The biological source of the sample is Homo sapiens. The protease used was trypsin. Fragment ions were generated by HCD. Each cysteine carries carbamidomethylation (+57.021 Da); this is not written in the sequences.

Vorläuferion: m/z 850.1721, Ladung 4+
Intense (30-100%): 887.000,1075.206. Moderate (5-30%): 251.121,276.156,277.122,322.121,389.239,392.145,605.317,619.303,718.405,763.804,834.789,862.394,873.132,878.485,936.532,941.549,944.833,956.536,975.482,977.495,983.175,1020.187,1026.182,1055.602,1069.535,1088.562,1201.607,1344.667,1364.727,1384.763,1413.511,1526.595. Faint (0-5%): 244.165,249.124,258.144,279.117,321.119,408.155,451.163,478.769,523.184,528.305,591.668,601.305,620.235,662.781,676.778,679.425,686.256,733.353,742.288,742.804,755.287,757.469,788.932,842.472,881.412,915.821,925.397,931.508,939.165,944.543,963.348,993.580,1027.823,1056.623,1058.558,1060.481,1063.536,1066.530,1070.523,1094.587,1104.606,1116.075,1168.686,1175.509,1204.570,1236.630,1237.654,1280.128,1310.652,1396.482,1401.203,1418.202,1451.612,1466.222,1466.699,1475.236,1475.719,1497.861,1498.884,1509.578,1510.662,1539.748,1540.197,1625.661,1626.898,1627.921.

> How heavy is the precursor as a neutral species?
From (m/z − 1.00728) × 4 we get 3396.659 Da.

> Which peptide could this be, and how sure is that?
(+43.01)-MFEDSQDSCRNLVPVQRVVYNVLSELEK
Match confidence: very high, 99%

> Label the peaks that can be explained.
y_2-H2O = 258.144; y_2 = 276.156; b_2 = 322.121; y_3 = 389.239; internal-FED = 392.145; b_3 = 451.163; y_15 3+ = 591.668; y_5 = 605.317; internal-PVQRVV = 679.425; y_6 = 718.405; b_12-NH3 2+ = 755.287; b_12 2+ = 763.804; y_13 2+ = 788.932; y_21 3+ = 834.789; y_22 3+ = 873.132; y_15-NH3 2+ = 878.485; y_15 2+ = 887.000; y_23 3+ = 915.821; y_8 = 931.508; y_16 2+ = 936.532; y_24 3+ = 944.833; y_25 3+ = 983.175; y_26 3+ = 1026.182; y_27 3+ = 1075.206; y_9 = 1094.587; b_11-NH3 = 1396.482; b_11 = 1413.511; b_12-NH3 = 1509.578; b_12 = 1526.595; b_13 = 1625.661

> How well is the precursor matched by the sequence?
Theoretical m/z 850.1683; mass error +4.4 ppm.

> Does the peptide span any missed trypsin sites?
Missed sites: 2, after R10 and R17.

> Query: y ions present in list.
y2, y3, y5, y6, y8, y9, y13, y15, y16, y21, y22, y23, y24, y25, y26 and y27.